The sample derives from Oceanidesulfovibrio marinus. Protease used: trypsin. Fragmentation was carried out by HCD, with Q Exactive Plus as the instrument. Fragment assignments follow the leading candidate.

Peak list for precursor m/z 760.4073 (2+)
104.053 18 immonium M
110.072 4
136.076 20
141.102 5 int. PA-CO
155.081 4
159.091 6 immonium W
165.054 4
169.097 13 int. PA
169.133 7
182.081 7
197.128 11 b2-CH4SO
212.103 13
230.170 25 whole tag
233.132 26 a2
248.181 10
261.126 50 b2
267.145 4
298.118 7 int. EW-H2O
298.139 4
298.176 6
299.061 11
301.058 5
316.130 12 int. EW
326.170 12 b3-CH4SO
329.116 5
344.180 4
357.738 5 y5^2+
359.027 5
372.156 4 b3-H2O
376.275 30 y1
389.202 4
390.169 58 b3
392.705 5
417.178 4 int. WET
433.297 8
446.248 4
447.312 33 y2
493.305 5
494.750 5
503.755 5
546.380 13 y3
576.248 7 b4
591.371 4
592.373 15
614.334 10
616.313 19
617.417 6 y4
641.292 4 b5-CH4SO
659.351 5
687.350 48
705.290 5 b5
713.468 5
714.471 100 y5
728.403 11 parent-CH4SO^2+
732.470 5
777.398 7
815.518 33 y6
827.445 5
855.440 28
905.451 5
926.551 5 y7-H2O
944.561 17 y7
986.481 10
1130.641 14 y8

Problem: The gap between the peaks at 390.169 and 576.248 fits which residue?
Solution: gap=186.079; residue=tryptophan (W); residue mass=186.079

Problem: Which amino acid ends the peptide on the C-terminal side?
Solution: Lysine (K)

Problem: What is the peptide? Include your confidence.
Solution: M[+15.9949]LEWETPAVAK[+229.1629] - 99%

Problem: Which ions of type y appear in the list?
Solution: y1, y2, y3, y4, y5, y6, y7 and y8.

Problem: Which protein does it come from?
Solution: Malate dehydrogenase (DQK91_21620, A0A6P1ZBZ7), residues 385 to 395.